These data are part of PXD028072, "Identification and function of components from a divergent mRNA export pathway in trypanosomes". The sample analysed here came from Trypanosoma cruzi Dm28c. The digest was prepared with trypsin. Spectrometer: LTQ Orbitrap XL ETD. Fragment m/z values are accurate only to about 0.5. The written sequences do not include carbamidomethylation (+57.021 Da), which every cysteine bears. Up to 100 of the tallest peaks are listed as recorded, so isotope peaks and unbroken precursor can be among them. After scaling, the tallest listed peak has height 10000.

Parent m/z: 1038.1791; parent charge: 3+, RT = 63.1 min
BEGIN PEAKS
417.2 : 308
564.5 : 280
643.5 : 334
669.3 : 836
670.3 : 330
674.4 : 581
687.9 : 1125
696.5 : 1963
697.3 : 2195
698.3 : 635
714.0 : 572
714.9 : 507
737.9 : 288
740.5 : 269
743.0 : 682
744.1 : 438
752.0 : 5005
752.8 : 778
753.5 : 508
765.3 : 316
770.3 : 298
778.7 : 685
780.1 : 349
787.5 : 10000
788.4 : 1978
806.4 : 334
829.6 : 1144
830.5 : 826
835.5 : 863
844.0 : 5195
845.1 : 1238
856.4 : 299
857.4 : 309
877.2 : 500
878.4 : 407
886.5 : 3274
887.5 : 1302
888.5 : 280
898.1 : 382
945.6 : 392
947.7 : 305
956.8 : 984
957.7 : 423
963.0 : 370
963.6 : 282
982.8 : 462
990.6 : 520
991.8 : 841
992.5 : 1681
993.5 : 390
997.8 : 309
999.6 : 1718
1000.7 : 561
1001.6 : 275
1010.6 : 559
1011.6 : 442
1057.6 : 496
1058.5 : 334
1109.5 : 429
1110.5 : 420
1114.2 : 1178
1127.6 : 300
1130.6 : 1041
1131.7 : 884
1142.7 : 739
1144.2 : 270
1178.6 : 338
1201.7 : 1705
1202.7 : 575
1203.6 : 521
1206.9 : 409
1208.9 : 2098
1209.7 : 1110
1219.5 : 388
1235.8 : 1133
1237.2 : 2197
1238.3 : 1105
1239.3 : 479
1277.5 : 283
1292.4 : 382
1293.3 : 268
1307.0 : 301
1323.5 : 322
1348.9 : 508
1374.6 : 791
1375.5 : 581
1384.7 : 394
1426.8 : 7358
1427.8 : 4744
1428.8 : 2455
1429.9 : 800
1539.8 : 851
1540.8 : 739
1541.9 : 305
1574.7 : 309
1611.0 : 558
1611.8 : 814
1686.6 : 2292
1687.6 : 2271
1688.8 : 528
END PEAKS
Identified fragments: 417.2 y4 | 643.5 y6 | 669.3 a6 | 687.9 b12 2+ | 697.3 b6 | 698.3 b6 isotope | 714.0 y14 2+ | 740.5 y7-H2O | 752.0 b13 2+ | 770.3 y15 2+ | 787.5 b14 2+ | 829.6 y8 | 844.0 b15 2+ | 886.5 y9 | 887.5 y9 isotope | 956.8 b17 2+ | 991.8 b18 2+ | 999.6 y10 | 1000.7 y10 isotope | 1057.6 b19 2+ | 1109.5 b10 | 1114.2 b20 2+ | 1130.6 y11 | 1131.7 y11 isotope | 1142.7 b21 2+ | 1201.7 y12 | 1202.7 y12 isotope | 1208.9 y23 2+ | 1219.5 b11-H2O | 1235.8 b23 2+ | 1374.6 b12 | 1375.5 b12 isotope | 1426.8 y14 | 1427.8 y14 isotope | 1539.8 y15 | 1540.8 y15 isotope | 1611.0 y16 | 1686.6 b15 | 1687.6 b15 isotope
Call: EN[Ammonia-loss]GFEHPSEVQHQALPQAMLGADILAQAK
Probability correct: 0.70
Neutral mass: 3111.515 Da